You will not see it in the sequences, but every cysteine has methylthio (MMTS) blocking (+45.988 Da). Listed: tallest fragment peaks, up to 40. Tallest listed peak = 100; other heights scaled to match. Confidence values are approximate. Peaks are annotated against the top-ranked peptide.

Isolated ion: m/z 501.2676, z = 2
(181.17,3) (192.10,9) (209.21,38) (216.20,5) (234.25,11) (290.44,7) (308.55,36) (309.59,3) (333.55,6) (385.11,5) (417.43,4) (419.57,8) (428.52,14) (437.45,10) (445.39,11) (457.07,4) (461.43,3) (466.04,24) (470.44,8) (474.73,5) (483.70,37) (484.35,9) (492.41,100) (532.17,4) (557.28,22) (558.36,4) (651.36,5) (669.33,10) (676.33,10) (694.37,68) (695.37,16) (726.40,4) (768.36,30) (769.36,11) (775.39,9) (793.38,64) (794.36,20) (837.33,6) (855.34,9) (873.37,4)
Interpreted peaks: 234.25 y2 +SK | 470.44 y4 +HV | 557.28 y5 +S | 694.37 y6 +H | 793.38 y7 +V | 466.04 y8^2 +H | 209.21 b2 +AH | 445.39 b4 +VH | 532.17 b5 +S | 669.33 b6 +H | 768.36 b7 +V | 855.34 b8 +S | 428.52 b8^2 | 216.20 y2-H2O | 676.33 y6-H2O | 775.39 y7-H2O | 192.10 b2-NH3 | 651.36 b6-H2O | 837.33 b8-H2O | 181.17 a2 | 492.41 p-H2O^2 | 558.36 y5 M+1 | 695.37 y6 M+1 | 769.36 b7 M+1 | 794.36 y7 M+1
Possible peptides:
1. AHVHSHVSK: almost certain
PTMs: none
Formula: C43H68N16O12
Intensity explained: 78%
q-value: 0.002
Protein match: Reticulocalbin-3 (BEMITA_LOCUS1340, A0A9P0A264)
Organism: Bemisia tabaci
Termini: one end was not made by the enzyme
Stretches of unproven order: none

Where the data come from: The sample was sourced from Bemisia tabaci. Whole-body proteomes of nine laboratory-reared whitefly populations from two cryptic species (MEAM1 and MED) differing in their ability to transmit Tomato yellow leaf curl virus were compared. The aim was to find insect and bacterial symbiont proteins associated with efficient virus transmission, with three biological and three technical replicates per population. The sample: material: whole adult insects; medium: cotton seedlings. The peptides result from digestion with trypsin. The peptides were measured on LTQ Orbitrap Velos. Fragment masses are of low resolution, good to about 0.5 m/z.